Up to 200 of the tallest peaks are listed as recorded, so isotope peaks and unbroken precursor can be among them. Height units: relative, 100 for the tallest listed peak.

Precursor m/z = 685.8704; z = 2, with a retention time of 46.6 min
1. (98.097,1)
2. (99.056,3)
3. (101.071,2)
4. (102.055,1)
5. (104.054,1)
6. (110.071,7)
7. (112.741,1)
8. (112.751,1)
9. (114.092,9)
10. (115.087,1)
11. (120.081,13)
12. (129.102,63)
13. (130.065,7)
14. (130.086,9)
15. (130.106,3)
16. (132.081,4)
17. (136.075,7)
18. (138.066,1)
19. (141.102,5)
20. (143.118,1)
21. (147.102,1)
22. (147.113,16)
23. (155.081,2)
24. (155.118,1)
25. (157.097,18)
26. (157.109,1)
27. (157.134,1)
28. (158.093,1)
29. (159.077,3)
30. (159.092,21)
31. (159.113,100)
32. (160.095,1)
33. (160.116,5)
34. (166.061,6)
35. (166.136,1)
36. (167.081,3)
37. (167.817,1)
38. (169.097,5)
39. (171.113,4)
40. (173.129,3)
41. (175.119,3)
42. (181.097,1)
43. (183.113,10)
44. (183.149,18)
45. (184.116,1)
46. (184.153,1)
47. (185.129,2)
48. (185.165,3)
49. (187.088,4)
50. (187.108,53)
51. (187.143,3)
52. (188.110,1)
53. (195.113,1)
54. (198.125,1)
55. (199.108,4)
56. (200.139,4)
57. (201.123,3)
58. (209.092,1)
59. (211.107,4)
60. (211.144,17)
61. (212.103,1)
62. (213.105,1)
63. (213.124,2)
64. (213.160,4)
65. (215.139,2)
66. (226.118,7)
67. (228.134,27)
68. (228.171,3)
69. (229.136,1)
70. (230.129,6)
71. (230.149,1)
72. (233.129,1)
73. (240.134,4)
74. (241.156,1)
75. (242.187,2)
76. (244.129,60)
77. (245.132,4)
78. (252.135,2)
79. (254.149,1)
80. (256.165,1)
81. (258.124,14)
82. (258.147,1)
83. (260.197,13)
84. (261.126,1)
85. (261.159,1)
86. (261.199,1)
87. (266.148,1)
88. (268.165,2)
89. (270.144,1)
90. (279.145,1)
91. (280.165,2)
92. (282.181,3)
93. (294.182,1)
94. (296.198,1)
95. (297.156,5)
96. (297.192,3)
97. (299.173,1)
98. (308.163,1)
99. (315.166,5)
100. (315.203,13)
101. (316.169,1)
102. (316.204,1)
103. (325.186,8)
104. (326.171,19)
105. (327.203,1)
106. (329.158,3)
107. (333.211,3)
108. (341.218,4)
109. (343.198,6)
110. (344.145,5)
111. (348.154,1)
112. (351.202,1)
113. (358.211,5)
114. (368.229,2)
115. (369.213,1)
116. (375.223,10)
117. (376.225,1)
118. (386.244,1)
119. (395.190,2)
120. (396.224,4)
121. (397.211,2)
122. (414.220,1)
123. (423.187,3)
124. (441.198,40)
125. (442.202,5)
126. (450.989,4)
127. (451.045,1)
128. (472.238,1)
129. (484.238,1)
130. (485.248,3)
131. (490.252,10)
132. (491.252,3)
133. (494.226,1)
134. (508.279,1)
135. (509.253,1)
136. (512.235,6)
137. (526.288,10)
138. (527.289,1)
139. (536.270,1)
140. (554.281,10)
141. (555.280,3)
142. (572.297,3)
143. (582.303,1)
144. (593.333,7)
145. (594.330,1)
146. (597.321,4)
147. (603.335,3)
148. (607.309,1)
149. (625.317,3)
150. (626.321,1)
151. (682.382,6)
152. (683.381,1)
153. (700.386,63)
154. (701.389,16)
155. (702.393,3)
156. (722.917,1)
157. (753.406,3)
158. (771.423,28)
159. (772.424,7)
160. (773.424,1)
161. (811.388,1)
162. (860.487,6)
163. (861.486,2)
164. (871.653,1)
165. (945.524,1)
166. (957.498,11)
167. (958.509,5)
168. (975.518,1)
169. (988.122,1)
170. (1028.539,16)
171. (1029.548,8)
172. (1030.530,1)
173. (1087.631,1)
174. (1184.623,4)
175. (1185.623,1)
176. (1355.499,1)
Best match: SVGVAWAPLDDLK, probability 99%
PTMs: none; Theoretical neutral mass: 1369.7242 Da; Cleavages seen: 11 of 12; Protein match: Cochlin (COCH, O43405); Precursor neutral mass: 1369.726 Da
Peaks accounted for: 129.102 -> y1-H2O+ | 130.086 -> y1-NH3+ | 130.106 -> y1-H2O+ M+1 | 143.118 -> int(VA-CO) | 147.113 -> y1+ | 157.097 -> int(VG) | 159.092 -> immonium W | 159.113 -> a2+ | 160.095 -> immonium W M+1 | 160.116 -> a2+ M+1 | 169.097 -> b2-H2O+ | 171.113 -> int(VA) | 183.149 -> int(PL-CO) | 184.153 -> int(PL-CO) M+1 | 187.108 -> b2+ | 188.110 -> b2+ M+1 | 211.144 -> int(PL) | 226.118 -> b3-H2O+ | 228.134 -> int(GVA) | 229.136 -> int(GVA) M+1 | 230.129 -> int(AW-CO) | 242.187 -> y2-H2O+ | 244.129 -> b3+ | 245.132 -> b3+ M+1 | 256.165 -> int(VGV) | 258.124 -> int(AW) | 260.197 -> y2+ | 261.199 -> y2+ M+1 | 282.181 -> int(APL) | 315.203 -> a4+ | 316.204 -> a4+ M+1 | 325.186 -> b4-H2O+ | 326.171 -> int(PLD) | 327.203 -> int(VGVA) | 329.158 -> int(AWA) | 343.198 -> b4+ | 344.145 -> int(LDD) | 375.223 -> y3+ | 376.225 -> y3+ M+1 | 396.224 -> b5-H2O+ | 397.211 -> int(APLD) | 441.198 -> int(PLDD) | 442.202 -> int(PLDD) M+1 | 472.238 -> y4-H2O+ | 490.252 -> y4+ | 491.252 -> y4+ M+1 | 554.281 -> int(PLDDL) | 555.280 -> int(PLDDL) M+1 | 582.303 -> b6-H2O+ | 603.335 -> y5+ | 682.382 -> y6-H2O+ | 683.381 -> y6-H2O+ M+1 | 700.386 -> y6+ | 701.389 -> y6+ M+1 | 702.393 -> y6+ M+2 | 753.406 -> y7-H2O+ | 771.423 -> y7+ | 772.424 -> y7+ M+1 | 773.424 -> y7+ M+2 | 957.498 -> y8+ | 958.509 -> y8+ M+1 | 1028.539 -> y9+ | 1029.548 -> y9+ M+1 | 1184.623 -> y11+ | 1185.623 -> y11+ M+1

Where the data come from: The sample was sourced from Homo sapiens. The sample: health: Merkel cell carcinoma; material: extracellular vesicles (exosomes) from cell culture; strain: MCC13. Acquired with HCD fragmentation.